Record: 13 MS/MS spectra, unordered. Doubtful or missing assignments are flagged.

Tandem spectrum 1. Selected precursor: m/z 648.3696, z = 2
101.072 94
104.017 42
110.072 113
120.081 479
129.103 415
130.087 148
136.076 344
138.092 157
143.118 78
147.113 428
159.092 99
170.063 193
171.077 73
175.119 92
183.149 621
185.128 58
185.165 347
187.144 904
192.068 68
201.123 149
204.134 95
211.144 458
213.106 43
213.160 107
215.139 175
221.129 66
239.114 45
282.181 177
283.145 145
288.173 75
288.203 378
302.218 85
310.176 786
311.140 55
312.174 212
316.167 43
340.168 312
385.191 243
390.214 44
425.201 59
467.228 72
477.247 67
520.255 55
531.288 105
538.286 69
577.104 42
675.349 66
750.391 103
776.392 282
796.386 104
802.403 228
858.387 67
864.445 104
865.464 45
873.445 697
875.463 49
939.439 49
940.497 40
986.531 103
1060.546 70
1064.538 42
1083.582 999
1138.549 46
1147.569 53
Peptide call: LVPLAE(me)QGADLR (confidence 85%); another sequence or form (confidence 15%)
Bond coverage: 7 of 11
Protein's organism: Bacillus subtilis
Neutral mass: 1294.725 Da
Interpreted peaks:
- 101.072: Imm-Q
- 175.119: y1+
- 185.165: a2+
- 213.160: b2+
- 282.181: internal-PLA
- 288.203: y2+
- 531.288: y5+
- 802.403: y7+
- 873.445: y8+
- 986.531: y9+
- 1083.582: y10+

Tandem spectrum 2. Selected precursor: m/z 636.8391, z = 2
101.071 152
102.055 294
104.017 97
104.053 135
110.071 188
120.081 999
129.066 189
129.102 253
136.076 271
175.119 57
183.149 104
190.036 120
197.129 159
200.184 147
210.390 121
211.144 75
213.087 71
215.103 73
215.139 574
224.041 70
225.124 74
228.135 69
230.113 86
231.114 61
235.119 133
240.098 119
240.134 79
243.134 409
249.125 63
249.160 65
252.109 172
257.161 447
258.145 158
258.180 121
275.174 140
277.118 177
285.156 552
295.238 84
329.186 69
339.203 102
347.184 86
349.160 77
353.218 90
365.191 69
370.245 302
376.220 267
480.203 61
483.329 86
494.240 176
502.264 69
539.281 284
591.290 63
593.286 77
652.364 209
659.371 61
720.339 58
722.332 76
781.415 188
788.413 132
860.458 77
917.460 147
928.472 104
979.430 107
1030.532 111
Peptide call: EILEEALQ(deam)QAK (confidence 40%); EILEEALQQ(deam)AK (confidence 25%); another sequence or form (confidence 35%)
These differ only in where the modification sits.
Neutral mass: 1271.664 Da
Interpreted peaks for the leading candidate:
- 101.071: Imm-Q
- 102.055: a1+
- 129.102: y1-H2O+
- 215.139: a2+
- 225.124: b2-H2O+
- 243.134: b2+
- 329.186: y3-NH3+
- 659.371: y6+
- 788.413: y7+
- 917.460: y8+
- 1030.532: y9+

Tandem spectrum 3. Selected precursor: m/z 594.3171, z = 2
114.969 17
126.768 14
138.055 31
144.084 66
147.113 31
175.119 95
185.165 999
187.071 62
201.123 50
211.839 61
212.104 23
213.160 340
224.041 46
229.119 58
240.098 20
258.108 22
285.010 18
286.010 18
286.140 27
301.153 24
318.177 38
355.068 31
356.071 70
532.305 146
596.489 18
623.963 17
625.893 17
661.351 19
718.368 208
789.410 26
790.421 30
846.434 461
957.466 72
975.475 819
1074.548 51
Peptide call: IVEGAGETLE(me)R (confidence 90%)
Bond coverage: 9 of 10
Protein's organism: Bacillus subtilis
Neutral mass: 1186.620 Da
Interpreted peaks:
- 175.119: y1+
- 185.165: a2+
- 187.071: internal-EG
- 201.123: internal-VE-CO
- 213.160: b2+
- 229.119: internal-VE
- 240.098: internal-EGA-H2O
- 258.108: internal-EGA
- 286.140: internal-VEG
- 301.153: y2-NH3+
- 318.177: y2+
- 532.305: y4+
- 661.351: y5+
- 718.368: y6+
- 789.410: y7+
- 846.434: y8+
- 957.466: y9-H2O+
- 975.475: y9+
- 1074.548: y10+

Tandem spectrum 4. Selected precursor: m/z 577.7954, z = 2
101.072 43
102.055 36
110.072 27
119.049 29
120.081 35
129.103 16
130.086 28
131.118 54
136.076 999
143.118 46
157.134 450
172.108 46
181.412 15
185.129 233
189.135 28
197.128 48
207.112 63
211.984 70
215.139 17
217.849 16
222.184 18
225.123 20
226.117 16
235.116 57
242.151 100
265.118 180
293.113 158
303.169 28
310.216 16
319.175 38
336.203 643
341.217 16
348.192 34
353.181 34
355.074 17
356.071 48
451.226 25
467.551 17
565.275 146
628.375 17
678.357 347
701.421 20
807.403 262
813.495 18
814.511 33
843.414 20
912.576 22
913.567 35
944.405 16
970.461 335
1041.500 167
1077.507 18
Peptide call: LAYEINDFR(me) (confidence 90%)
Bond coverage: 8 of 8
Protein's organism: Bacillus subtilis
Neutral mass: 1153.576 Da
Interpreted peaks:
- 102.055: Imm-E
- 120.081: Imm-F
- 136.076: Imm-Y
- 157.134: a2+
- 172.108: y1-NH3+
- 185.129: b2+
- 189.135: y1+
- 265.118: internal-YE-CO
- 293.113: internal-YE
- 319.175: y2-NH3+
- 336.203: y2+
- 348.192: b3+
- 451.226: y3+
- 565.275: y4+
- 678.357: y5+
- 807.403: y6+
- 970.461: y7+
- 1041.500: y8+

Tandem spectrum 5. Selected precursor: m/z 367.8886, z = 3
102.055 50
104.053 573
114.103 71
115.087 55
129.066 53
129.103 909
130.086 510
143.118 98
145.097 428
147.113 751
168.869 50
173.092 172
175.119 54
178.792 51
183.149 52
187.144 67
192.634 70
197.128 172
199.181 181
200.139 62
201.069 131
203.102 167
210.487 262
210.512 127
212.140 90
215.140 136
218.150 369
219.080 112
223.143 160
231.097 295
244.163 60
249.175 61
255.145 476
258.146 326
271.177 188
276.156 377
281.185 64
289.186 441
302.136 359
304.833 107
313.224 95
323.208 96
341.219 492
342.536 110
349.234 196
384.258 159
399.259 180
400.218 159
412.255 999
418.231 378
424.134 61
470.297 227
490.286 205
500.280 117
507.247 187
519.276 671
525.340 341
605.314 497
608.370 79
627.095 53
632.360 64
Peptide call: QK(me)LIEDITK (confidence 50%); another sequence or form (confidence 50%)
Neutral mass: 1100.644 Da
Interpreted peaks:
- 102.055: Imm-E
- 129.103: y1-H2O+
- 130.086: y1-NH3+
- 147.113: y1+
- 192.634: b3++
- 249.175: b4++
- 271.177: b2+
- 384.258: b3+
- 605.314: y5+
- 608.370: b5-H2O+

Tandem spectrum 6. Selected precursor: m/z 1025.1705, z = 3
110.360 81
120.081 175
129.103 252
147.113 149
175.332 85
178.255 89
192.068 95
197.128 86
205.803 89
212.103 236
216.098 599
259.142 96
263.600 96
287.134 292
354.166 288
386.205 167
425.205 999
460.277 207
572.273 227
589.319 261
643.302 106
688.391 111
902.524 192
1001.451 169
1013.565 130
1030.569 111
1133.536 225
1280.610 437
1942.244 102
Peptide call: NTAVGDEGGFAPNLGSNEEALQTIVEAIEK (confidence 90%)
Bond coverage: 9 of 29
Protein's organism: Bacillus subtilis
Neutral mass: 3072.490 Da
Interpreted peaks:
- 120.081: Imm-F
- 129.103: y1-H2O+
- 147.113: y1+
- 212.103: internal-PN
- 216.098: b2+
- 259.142: a3+
- 287.134: b3+
- 386.205: b4+
- 460.277: y4+
- 589.319: y5+
- 688.391: y6+
- 902.524: y8+
- 1013.565: y9-NH3+
- 1030.569: y9+

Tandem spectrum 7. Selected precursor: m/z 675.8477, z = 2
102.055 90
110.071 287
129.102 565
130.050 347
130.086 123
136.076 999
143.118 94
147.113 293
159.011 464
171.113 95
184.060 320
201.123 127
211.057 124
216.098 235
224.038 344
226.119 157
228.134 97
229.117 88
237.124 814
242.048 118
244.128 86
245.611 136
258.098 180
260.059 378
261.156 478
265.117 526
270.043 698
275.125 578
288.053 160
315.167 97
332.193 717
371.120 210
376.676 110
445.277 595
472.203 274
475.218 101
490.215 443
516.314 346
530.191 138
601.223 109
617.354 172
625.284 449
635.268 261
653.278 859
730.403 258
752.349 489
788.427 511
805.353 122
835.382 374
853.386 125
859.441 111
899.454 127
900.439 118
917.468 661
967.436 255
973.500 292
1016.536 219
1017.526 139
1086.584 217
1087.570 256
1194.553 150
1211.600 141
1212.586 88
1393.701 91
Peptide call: TYINQ(deam)LNDQIK (confidence 65%); TYIN(deam)QLNDQIK (confidence 15%); another sequence or form (confidence 20%)
These differ only in where the modification sits.
Neutral mass: 1349.681 Da
Interpreted peaks for the leading candidate:
- 129.102: y1-H2O+
- 130.086: y1-NH3+
- 136.076: Imm-Y
- 147.113: y1+
- 237.124: a2+
- 265.117: b2+
- 472.203: internal-Q(deam)LND
- 475.218: b4-NH3+
- 730.403: y6+
- 859.441: y7+
- 973.500: y8+
- 1086.584: y9+

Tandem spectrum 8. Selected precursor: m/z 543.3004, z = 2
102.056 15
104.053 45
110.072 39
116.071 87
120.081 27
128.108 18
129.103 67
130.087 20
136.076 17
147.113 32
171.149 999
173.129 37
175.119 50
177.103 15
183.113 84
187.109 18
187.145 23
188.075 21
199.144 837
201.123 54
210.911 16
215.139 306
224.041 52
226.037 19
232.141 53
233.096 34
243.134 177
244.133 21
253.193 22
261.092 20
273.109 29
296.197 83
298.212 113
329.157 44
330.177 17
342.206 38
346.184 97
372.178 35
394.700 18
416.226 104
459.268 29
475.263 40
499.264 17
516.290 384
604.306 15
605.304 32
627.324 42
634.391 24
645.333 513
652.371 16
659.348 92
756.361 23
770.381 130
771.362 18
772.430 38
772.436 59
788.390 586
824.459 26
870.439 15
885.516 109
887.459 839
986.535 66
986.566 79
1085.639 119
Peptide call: VVVE(me)EGINGR (confidence 70%); VVVEE(me)GINGR (confidence 15%)
These differ only in where the modification sits.
Neutral mass: 1084.586 Da
Interpreted peaks for the leading candidate:
- 102.056: Imm-E
- 171.149: a2+
- 175.119: y1+
- 199.144: b2+
- 215.139: internal-VE(me)-CO
- 232.141: y2+
- 243.134: internal-VE(me)
- 273.109: internal-E(me)E
- 298.212: b3+
- 329.157: y3-NH3+
- 342.206: internal-VVE(me)
- 346.184: y3+
- 372.178: internal-VE(me)E
- 394.700: y7++
- 459.268: y4+
- 499.264: y5-NH3+
- 516.290: y5+
- 645.333: y6+
- 770.381: y7-H2O+
- 771.362: y7-NH3+
- 788.390: y7+
- 870.439: y8-NH3+
- 887.459: y8+
- 986.535: y9+

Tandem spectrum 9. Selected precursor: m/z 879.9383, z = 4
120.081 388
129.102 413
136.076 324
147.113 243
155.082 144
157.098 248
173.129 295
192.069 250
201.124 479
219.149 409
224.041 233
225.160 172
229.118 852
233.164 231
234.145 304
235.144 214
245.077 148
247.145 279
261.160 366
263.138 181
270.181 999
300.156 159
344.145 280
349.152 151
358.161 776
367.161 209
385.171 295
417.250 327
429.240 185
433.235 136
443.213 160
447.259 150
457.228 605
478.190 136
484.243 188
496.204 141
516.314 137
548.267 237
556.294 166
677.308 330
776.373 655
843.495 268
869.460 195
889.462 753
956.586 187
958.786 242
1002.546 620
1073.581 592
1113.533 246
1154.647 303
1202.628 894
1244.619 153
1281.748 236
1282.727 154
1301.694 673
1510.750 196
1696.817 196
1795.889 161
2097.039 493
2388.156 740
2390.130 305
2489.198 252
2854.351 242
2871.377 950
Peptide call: GVIFVEPGTEVYEGMIVGEHN(deam)RDNDLVVNVSK (confidence 40%); GVIFVEPGTEVYEGMIVGEHNRDN(deam)DLVVNVSK (confidence 40%); another sequence or form (confidence 20%)
These differ only in where the modification sits.
Neutral mass: 3515.724 Da
Interpreted peaks for the leading candidate:
- 120.081: Imm-F
- 129.102: a2+
- 136.076: Imm-Y
- 147.113: y1+
- 157.098: b2+
- 234.145: y2+
- 270.181: b3+
- 385.171: internal-EPGT
- 417.250: b4+
- 429.240: y4-H2O+
- 447.259: y4+
- 484.243: internal-PGTEV
- 516.314: b5+
- 1113.533: y20++
- 1244.619: y22++
- 1510.750: y13+
- 1696.817: y15+
- 1795.889: y16+
- 2097.039: y19+
- 2854.351: b26-H2O+

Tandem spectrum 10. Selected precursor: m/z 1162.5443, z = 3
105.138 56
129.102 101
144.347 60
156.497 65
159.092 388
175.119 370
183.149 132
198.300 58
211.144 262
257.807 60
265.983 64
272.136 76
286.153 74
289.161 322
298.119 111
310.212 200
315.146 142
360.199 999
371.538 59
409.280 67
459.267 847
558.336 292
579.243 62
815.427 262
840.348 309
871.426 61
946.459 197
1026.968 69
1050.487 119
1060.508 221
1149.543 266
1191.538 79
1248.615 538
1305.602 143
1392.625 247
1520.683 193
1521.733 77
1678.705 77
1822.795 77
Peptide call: GKYDDNFPLVVWQTGSGTQSNMNMNE(me)VVANR (confidence 85%); another sequence or form (confidence 15%)
Bond coverage: 18 of 30
Protein's organism: Bacillus subtilis
Neutral mass: 3484.611 Da
Interpreted peaks:
- 159.092: Imm-W
- 175.119: y1+
- 183.149: internal-PL-CO
- 211.144: internal-PL
- 272.136: y2-NH3+
- 286.153: internal-VW
- 289.161: y2+
- 310.212: internal-PLV
- 315.146: internal-WQ
- 360.199: y3+
- 409.280: internal-PLVV
- 459.267: y4+
- 558.336: y5+
- 579.243: b5+
- 815.427: y7+
- 840.348: b7+
- 946.459: y8+
- 1050.487: b9+
- 1060.508: y9+
- 1149.543: b10+
- 1191.538: y10+
- 1248.615: b11+
- 1305.602: y11+
- 1392.625: y12+
- 1520.683: y13+
- 1822.795: y17+

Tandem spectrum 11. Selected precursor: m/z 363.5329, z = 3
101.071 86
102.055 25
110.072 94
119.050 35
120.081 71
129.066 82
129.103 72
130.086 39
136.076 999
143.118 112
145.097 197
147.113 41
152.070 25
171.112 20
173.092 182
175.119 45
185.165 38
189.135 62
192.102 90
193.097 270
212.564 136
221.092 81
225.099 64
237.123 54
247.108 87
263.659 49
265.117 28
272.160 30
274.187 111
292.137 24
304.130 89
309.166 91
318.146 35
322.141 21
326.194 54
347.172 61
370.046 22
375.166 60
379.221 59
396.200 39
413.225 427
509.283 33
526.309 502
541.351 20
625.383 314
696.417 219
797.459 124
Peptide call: AGYTAVISHR(me) (confidence 90%)
Bond coverage: 9 of 9
Protein's organism: Bacillus subtilis
Neutral mass: 1087.577 Da
Interpreted peaks:
- 101.071: a2+
- 110.072: Imm-H
- 129.066: b2+
- 136.076: Imm-Y
- 143.118: internal-AV-CO
- 145.097: internal-TA-CO
- 171.112: internal-AV
- 173.092: internal-TA
- 189.135: y1+
- 193.097: internal-GY-CO
- 221.092: internal-GY
- 225.099: internal-SH
- 237.123: internal-YT-CO
- 247.108: internal-YT-H2O
- 263.659: y4++
- 265.117: internal-YT
- 272.160: internal-TAV
- 304.130: internal-GYT-H2O
- 309.166: y2-NH3+
- 322.141: internal-GYT
- 326.194: y2+
- 375.166: b4-H2O+
- 396.200: y3-NH3+
- 413.225: y3+
- 509.283: y9++
- 526.309: y4+
- 625.383: y5+
- 696.417: y6+
- 797.459: y7+

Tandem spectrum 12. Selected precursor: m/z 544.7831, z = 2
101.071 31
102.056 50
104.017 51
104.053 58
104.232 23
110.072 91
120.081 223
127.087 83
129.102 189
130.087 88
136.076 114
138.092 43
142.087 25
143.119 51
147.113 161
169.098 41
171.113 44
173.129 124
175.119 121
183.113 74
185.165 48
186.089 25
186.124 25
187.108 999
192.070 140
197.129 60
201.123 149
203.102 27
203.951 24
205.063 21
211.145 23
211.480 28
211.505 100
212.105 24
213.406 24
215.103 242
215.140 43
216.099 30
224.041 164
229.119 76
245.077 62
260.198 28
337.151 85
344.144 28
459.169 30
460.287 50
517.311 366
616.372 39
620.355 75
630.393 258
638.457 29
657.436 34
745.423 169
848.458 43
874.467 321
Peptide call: DVEDLGGTLR(me) (confidence 25%); another sequence or form (confidence 75%)
Neutral mass: 1087.552 Da
Interpreted peaks:
- 102.056: Imm-E
- 143.119: internal-LG-CO
- 171.113: internal-LG
- 187.108: a2+
- 197.129: internal-TL-H2O
- 201.123: internal-VE-CO
- 215.103: b2+
- 215.140: internal-TL
- 216.099: internal-GGT
- 229.119: internal-VE
- 245.077: internal-ED
- 344.144: b3+
- 459.169: b4+
- 460.287: y4+
- 517.311: y5+
- 630.393: y6+
- 745.423: y7+
- 874.467: y8+

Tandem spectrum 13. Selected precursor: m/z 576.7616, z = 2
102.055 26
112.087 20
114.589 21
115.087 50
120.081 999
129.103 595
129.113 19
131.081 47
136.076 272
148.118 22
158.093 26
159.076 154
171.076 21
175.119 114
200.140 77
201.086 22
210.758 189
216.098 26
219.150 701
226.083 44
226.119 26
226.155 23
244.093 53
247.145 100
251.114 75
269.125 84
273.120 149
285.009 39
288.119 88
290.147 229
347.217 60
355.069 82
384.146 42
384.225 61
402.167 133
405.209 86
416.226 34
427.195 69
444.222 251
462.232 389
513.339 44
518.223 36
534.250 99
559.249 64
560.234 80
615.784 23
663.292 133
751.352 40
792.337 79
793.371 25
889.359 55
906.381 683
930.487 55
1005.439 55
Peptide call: FVNEEESE(me)R (confidence 85%); another sequence or form (confidence 15%)
Bond coverage: 7 of 8
Protein's organism: Bacillus subtilis
Neutral mass: 1151.509 Da
Interpreted peaks:
- 102.055: Imm-E
- 112.087: Imm-R-NH3
- 120.081: Imm-F
- 129.113: Imm-R
- 158.093: y1-NH3+
- 175.119: y1+
- 216.098: internal-NE-CO
- 219.150: a2+
- 226.083: internal-NE-H2O
- 244.093: internal-NE
- 247.145: b2+
- 405.209: y3+
- 534.250: y4+
- 663.292: y5+
- 792.337: y6+
- 889.359: y7-NH3+
- 906.381: y7+
- 1005.439: y8+

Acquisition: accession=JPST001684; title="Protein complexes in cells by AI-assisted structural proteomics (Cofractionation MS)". Organism of origin: Bacillus subtilis subsp. subtilis str. 168. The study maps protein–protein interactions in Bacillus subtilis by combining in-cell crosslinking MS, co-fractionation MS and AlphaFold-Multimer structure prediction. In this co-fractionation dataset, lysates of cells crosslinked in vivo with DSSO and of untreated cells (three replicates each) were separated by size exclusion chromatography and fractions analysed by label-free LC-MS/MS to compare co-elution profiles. Enzymatic digestion was performed using trypsin. Data were collected on Q Exactive.